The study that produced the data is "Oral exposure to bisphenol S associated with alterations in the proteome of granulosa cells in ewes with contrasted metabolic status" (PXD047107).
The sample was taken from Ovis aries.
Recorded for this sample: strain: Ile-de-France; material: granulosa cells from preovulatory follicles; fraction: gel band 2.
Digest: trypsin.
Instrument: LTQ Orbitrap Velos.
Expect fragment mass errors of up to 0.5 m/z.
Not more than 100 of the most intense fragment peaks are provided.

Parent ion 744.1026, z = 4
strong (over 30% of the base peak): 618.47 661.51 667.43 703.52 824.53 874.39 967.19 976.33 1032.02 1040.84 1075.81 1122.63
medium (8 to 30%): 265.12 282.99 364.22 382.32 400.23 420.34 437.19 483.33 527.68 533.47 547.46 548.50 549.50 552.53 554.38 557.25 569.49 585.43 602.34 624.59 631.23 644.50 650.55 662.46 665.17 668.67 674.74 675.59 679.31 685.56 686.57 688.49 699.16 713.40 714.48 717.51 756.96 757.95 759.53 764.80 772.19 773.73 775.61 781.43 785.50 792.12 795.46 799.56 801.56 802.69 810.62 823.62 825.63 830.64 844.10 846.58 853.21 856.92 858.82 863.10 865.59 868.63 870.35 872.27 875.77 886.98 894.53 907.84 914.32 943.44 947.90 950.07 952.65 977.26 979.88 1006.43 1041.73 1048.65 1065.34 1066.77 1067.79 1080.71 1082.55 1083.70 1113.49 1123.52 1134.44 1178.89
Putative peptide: GDKVM(ox)AIYEGFTVQNEANKYQLSVSK + a calcium ion in place of two protons (+37.947 Da) (site open)
Reliability: 90%
Measured neutral mass: 2972.381 Da
What each peak is:
382.32	b4-H2O
400.23	b4
420.34	y4
533.47	y5
547.46	b5
618.47	b6
644.50	y6-NH3
661.51	y6
662.46	y6 13C
665.17	b12++
703.52	a7
714.48	b13++ or b7-NH3
823.62	y14++
824.53	y7
825.63	y7 13C
874.39	y15++
894.53	b8
952.65	y8
976.33	y17++
1040.84	y18++
1048.65	y9-H2O
1066.77	y9 or b19-H2O++
1075.81	b19++
1080.71	b10
1178.89	y20++